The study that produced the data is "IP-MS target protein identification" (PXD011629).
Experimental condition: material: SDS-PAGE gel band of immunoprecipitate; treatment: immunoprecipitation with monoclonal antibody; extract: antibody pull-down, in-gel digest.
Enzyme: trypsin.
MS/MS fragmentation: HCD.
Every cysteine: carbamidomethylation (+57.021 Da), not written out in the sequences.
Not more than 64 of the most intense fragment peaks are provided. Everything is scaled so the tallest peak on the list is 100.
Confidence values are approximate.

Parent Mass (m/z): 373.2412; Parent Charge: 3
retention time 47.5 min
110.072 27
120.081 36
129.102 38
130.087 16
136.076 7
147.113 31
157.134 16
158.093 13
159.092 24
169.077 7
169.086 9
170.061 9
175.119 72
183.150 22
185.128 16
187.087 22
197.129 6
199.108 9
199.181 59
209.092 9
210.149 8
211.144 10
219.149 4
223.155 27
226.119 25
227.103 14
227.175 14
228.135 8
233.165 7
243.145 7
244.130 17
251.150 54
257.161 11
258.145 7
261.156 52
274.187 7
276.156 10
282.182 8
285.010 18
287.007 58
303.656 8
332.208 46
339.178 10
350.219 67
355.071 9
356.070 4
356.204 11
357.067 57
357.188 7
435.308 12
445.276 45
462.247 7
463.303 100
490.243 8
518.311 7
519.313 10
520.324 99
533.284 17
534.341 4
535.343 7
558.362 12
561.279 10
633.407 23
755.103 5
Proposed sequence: HLVLPIALNK
Probability correct: 99%
Share of listed intensity explained: 40%; Protein match: Integrator complex subunit 14 (INTS14, Q96SY0); Species: Homo sapiens; Order taken from the database: H1-L2, A7-L8
Annotation: y1 = 147.11, y2 = 261.16, y4 = 445.28, y5 = 558.36, b2 = 251.15, b3 = 350.22, b4 = 463.30, y1-H2O = 129.10, y1-NH3 = 130.09, y2-H2O = 243.15, y2-NH3 = 244.13, b3-H2O = 332.21, a2 = 223.16, a4 = 435.31, int(PIA) = 282.18, Imm-H = 110.07